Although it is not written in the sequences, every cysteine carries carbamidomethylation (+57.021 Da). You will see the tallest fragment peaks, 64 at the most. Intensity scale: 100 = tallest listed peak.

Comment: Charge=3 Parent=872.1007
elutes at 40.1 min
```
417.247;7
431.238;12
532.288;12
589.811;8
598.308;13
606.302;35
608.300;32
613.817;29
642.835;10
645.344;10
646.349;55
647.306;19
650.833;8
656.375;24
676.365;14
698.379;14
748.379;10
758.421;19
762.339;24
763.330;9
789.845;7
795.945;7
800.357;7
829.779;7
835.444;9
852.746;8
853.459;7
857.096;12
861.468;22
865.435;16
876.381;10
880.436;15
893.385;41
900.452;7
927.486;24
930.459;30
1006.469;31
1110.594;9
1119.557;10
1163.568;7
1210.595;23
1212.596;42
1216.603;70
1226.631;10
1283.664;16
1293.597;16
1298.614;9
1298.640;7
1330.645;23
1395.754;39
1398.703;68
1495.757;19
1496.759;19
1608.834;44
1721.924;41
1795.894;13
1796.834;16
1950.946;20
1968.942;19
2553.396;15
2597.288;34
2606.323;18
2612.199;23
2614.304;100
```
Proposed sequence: YDVLRPGEPSGLNPLLMDDTAANR (0.90)
PTMs: none
Precursor mass error: -2.1 ppm
Share of listed intensity explained: 49%
Bond coverage: 11 of 23
Measured neutral mass: 2613.280 Da
Residues the ladder does not order: Y1-E8, P9-L12, N23-R24
Explained peaks:
ion	m/z
y4	431.24
y5	532.29
b12 2+	642.84
y6	647.31
b14 2+	748.38
y7	762.34
b16 2+	861.47
y8	893.39
b8	930.46
y9	1006.47
y10	1119.56
b22 2+	1163.57
y11	1216.60
y12	1330.65
b13	1398.70
b14	1495.76
b14 isotope	1496.76
b15	1608.83
b16	1721.92
y17-H2O	1795.89
y17-NH3	1796.83
b18-NH3	1950.95
p	2614.30

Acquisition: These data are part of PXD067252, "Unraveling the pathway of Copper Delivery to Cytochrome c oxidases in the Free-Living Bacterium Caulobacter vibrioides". Organism: Caulobacter vibrioides NA1000. The protein sample was treated with trypsin for digestion. These spectra were measured on timsTOF Pro.